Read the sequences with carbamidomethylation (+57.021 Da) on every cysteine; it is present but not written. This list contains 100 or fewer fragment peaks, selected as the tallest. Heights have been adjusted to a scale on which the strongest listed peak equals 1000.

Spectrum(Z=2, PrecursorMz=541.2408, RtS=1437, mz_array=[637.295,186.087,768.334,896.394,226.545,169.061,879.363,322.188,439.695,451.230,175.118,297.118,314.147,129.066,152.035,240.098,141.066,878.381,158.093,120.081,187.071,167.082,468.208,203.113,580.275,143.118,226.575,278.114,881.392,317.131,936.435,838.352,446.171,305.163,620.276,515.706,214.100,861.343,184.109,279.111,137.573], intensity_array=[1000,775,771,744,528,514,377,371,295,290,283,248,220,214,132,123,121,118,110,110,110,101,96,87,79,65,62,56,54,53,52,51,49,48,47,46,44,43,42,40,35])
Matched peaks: 175.118 (y1 +R), 322.188 (y2 +F), 451.230 (y3 +E), 580.275 (y4 +E), 637.295 (y5 +G), 768.334 (y6 +M), 896.394 (y7 +Q), 186.087 (b2 +GQ), 314.147 (b3 +Q), 305.163 (y2-17), 878.381 (y7-18), 879.363 (y7-17), 439.695 (y7-18(2+)), 169.061 (b2-17), 297.118 (b3-17), 158.093 (a2), 187.071 (int. GE), 317.131 (int. QMG), 446.171 (int. QMGE), 120.081 (imm F)
Rank 1: GQQMGEEFR (99%)
Modifications: none; Formula: C44H68N14O16S; Monoisotopic mass: 1080.4658 Da; Residues whose order the peaks leave open: G1-Q2

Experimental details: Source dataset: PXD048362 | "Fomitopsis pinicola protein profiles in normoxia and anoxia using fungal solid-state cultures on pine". The sample is from Fomitopsis pinicola. Digest: trypsin. Mass spectrometer used: Orbitrap Exploris 480.